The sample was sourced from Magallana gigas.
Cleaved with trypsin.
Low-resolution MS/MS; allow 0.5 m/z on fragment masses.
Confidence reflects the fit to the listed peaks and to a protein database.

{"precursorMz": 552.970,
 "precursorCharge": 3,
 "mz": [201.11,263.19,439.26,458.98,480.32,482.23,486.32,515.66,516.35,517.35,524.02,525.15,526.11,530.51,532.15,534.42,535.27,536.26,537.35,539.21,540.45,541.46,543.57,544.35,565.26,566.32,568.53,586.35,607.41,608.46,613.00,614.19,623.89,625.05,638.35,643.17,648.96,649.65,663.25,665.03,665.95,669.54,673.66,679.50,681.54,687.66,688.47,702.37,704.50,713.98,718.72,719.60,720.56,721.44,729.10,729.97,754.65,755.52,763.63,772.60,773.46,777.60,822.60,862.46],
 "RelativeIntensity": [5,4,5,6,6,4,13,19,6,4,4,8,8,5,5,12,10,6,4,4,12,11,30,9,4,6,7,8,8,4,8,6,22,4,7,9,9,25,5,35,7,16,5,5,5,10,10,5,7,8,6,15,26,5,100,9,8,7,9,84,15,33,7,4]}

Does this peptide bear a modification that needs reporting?
No, nothing to report.

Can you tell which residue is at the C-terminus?
K, lysine.

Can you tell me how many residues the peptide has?
It contains 14 residues.

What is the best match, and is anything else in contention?
  LSQDYEVALLQHLK, 0.99

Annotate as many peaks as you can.
201.11: b_2, 486.32: y_12+++, 515.66: y_13+++, 525.15: y_4, 607.41: y_10++ or b_5, 638.35: y_5, 665.03: y_11++, 729.10: y_12++, 763.63: y_13-H2O++, 772.60: y_13++, 822.60: y_7